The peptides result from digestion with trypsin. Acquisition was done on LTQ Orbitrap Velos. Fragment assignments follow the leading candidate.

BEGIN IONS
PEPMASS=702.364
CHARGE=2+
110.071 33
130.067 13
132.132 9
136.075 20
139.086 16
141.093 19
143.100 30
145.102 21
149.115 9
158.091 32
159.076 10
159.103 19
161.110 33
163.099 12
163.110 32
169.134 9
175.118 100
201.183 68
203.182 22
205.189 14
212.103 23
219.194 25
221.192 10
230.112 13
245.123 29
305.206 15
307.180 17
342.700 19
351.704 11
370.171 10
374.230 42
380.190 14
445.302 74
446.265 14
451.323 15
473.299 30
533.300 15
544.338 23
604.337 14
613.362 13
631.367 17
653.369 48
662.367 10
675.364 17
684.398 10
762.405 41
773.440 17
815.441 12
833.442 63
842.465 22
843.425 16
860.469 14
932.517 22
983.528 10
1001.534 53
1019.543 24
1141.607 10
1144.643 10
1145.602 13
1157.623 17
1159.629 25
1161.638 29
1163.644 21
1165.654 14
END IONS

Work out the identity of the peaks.
175.118: y1 +R; 446.265: y4 +ALS; 533.300: y5 +S; 604.337: y6 +A; 762.405: y8 +SA; 833.442: y9 +A; 932.517: y10 +V; 158.091: y1-NH3; 245.123: y2-NH3; 473.299: b2-H3PO4; 544.338: b3-H3PO4; 631.367: b4-H3PO4; 773.440: b6-H3PO4; 860.469: b7-H3PO4; 653.369: parent-H3PO4^2+; 212.103: internal-ASA-H2O; 230.112: internal-ASA

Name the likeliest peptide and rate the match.
(+304.21)-S(+79.97)VASAASALSR
Probability correct: 99%

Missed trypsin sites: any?
None present.

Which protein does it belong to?
Uncharacterized protein (PHATRDRAFT_47648, B7G4E3), residues 451 to 461.